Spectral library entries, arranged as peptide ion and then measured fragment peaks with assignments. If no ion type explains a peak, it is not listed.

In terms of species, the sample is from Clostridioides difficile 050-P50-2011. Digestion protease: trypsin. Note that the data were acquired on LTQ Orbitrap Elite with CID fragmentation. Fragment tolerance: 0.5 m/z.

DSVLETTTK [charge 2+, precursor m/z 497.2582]
175.14 43 a2
203.08 66 b2
284.15 335 b3-H2O
302.11 164 b3
349.17 54 y3
396.24 95 y7²⁺
415.24 152 b4
432.36 45 y4-H2O
450.24 160 y4
451.29 47 y4 iso1
488.06 531 p-H2O²⁺
526.22 44 b5-H2O
544.22 66 b5
579.29 491 y5
580.27 122 y5 iso1
692.40 999 y6
693.39 295 y6 iso1
791.55 239 y7
792.58 76 y7 iso1
Conf.: 0.99

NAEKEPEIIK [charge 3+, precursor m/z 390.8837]
186.14 133 b2
260.28 46 y2
300.31 159 y5²⁺
373.28 561 y3
428.95 155 y7²⁺
484.46 533 y8-H2O²⁺ or y4-H2O
493.42 999 y8²⁺
528.95 507 y9²⁺
599.39 77 y5
Conf.: 0.99

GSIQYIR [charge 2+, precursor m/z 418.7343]
175.17 39 y1
240.20 76 b3-H2O
288.23 57 y2
346.83 283 y5²⁺
386.34 133 b4
387.29 42 b4 iso1
409.49 999 p-H2O²⁺
451.32 184 y3
452.35 44 y3 iso1
549.21 44 b5
579.39 257 y4
580.42 61 y4 iso1
662.46 39 b6
692.51 44 y5
Conf.: 0.99